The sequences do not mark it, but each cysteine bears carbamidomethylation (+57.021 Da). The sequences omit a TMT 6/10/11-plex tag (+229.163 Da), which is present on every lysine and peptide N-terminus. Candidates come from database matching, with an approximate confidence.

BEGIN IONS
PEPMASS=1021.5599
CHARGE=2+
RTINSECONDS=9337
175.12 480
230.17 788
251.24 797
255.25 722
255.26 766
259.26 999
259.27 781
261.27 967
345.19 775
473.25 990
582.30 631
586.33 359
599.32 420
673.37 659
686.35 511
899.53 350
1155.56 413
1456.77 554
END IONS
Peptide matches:
1. DQISLINVMISPQAQR	99%
PTMs: only the fixed ones | Calculated monoisotopic mass: 2041.1193 Da | Share of listed intensity explained: 54% | Order not fixed by the main ion series: N7-I10, P12-Q15
Matched peaks: b2 = 473.25 | whole tag = 230.17 | b1 = 345.19 | b4 = 673.37 | y5-NH3 = 582.30 | y13 = 1456.77 | y6 = 686.35 | y1 = 175.12 | y5 = 599.32 | b3 = 586.33 | b6 = 899.53

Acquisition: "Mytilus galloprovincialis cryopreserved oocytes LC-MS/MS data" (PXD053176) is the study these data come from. The origin of the sample is Mytilus galloprovincialis. Experimental condition: material: oocytes; multiplexed conditions: seawater control, DMSO 1.5 M, ethylene glycol 1.5 M, each cryoprotectant with flash freezing or monitored slow freezing; fraction: 7. The protease used was trypsin. The mass spectrometer used for acquisition was LTQ Orbitrap Elite.